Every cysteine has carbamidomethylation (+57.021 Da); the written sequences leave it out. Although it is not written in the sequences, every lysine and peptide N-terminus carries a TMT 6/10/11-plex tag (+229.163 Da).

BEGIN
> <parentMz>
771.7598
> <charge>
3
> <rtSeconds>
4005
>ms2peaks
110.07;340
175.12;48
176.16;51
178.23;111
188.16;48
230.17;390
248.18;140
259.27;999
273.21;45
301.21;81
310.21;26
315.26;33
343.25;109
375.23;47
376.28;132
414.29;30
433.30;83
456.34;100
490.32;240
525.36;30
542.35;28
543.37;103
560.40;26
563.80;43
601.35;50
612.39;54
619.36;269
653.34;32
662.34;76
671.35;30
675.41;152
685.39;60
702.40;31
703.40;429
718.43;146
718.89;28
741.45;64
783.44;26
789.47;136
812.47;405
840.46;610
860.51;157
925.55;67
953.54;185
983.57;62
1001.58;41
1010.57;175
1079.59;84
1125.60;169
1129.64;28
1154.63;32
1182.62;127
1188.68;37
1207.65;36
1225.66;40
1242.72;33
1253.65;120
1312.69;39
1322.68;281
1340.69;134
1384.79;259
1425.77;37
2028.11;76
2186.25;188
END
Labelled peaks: 376.28 (y1), 433.30 (y2), 490.32 (y3), 619.36 (y4), 718.43 (y5), 789.47 (y6), 860.51 (y7), 1188.68 (y11), 343.25 (b1), 456.34 (b2), 543.37 (b3), 703.40 (b4), 840.46 (b5), 953.54 (b6), 1010.57 (b7), 1125.60 (b8), 1182.62 (b9), 1253.65 (b10), 1340.69 (b11), 601.35 (y4-18), 525.36 (b3-18), 685.39 (b4-18), 1322.68 (b11-18), 315.26 (a1), 675.41 (a4), 812.47 (a5), 925.55 (a6), 1154.63 (a9), 1225.66 (a10), 1312.69 (a11), 110.07 (immonium H), 230.17 (whole tag)
Peptide call: LISCHLGN[Deamidated]GASIAAVEGGK (99%)
Chemical formula: C94[13C]8H171N25[15N]2O31S
Monoisotopic mass: 2312.2564 Da
Precursor mass error: +0.5 ppm
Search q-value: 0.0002
Neutral mass: 2312.258 Da
Stretches of unproven order: none

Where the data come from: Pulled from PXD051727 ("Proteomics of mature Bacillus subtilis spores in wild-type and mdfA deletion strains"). Taxonomy: Bacillus subtilis PY79. Experimental condition: strain: PY79; material: mature spores; extract: high pH reversed-phase peptide fraction; fraction: 5. The proteins were cleaved with trypsin. Measurements were performed with Orbitrap Fusion as the instrument.